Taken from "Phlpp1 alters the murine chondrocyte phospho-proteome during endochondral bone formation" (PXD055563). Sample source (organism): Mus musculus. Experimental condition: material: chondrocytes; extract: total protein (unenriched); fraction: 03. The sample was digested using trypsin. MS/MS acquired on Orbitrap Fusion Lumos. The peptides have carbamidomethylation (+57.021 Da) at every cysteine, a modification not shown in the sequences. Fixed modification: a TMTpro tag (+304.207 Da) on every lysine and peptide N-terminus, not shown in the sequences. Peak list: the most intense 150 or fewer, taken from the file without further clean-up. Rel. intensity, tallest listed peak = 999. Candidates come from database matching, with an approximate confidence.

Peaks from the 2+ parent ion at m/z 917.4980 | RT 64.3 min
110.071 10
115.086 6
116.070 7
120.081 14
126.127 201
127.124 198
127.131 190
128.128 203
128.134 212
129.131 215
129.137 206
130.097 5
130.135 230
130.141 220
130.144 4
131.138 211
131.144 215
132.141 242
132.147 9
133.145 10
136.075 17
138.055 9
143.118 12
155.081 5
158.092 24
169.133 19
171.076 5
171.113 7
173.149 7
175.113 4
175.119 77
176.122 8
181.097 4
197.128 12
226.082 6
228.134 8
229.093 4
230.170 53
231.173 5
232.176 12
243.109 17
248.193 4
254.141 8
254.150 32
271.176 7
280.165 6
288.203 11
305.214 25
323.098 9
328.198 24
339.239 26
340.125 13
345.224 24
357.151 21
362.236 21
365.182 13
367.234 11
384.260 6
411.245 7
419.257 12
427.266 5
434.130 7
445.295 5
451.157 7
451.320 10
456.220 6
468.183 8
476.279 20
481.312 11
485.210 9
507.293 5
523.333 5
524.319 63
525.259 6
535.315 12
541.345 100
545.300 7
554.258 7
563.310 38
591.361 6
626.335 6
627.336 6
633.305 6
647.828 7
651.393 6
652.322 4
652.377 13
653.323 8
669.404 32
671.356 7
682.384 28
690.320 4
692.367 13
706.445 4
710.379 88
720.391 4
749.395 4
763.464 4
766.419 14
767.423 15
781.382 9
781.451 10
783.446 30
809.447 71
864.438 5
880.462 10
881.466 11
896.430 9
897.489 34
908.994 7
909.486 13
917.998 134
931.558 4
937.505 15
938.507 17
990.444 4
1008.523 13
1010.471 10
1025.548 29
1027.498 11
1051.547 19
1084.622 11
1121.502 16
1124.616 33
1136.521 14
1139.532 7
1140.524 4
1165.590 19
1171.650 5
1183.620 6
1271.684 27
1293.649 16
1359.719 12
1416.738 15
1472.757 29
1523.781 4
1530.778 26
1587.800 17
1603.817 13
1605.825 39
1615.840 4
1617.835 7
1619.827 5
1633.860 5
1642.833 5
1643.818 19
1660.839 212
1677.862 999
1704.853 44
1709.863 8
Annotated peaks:
175.12,y1 +R
288.20,y2 +L
345.22,y3 +G
541.35,y5 +PV
669.40,y6 +Q
783.45,y7 +N
897.49,y8 +N
1025.55,y9 +Q
1124.62,y10 +V
1271.68,y11 +F
1472.76,y14 +GGS
362.24,b1 +G
419.26,b2 +G
476.28,b3 +G
563.31,b4 +S
710.38,b5 +F
809.45,b6 +V
937.51,b7 +Q
1051.55,b8 +N
1165.59,b9 +N
1293.65,b10 +Q
158.09,y1-NH3
271.18,y2-NH3
328.20,y3-NH3
427.27,y4-NH3
524.32,y5-NH3
652.38,y6-NH3
766.42,y7-NH3
880.46,y8-NH3
1008.52,y9-NH3
545.30,b4-H2O
692.37,b5-H2O
535.32,a4
682.38,a5
781.45,a6
254.15,int PVG
357.15,int QNN
367.23,int PVGL
456.22,int VQNN
485.21,int QNNQ
120.08,immonium F
305.21,cleaved tag
126.13,reporter
127.12,reporter
127.13,reporter
128.13,reporter
128.13,reporter
129.13,reporter
129.14,reporter
130.14,reporter
130.14,reporter
130.14,reporter
131.14,reporter
131.14,reporter
132.14,reporter
132.15,reporter
133.15,reporter
176.12,y1 M+1
881.47,y8-NH3 M+1
938.51,b7 M+1
Best hit: GGGSFVQNNQPVGLR
ID confidence: very high
PTMs: only the fixed ones
Calculated mass: 1832.9818 Da
Bond coverage: 13 of 14
Protein: Kinesin-1 heavy chain (Kif5b, Q61768)
Precursor neutral mass: 1832.981 Da
Order not fixed by the main ion series: P11-V12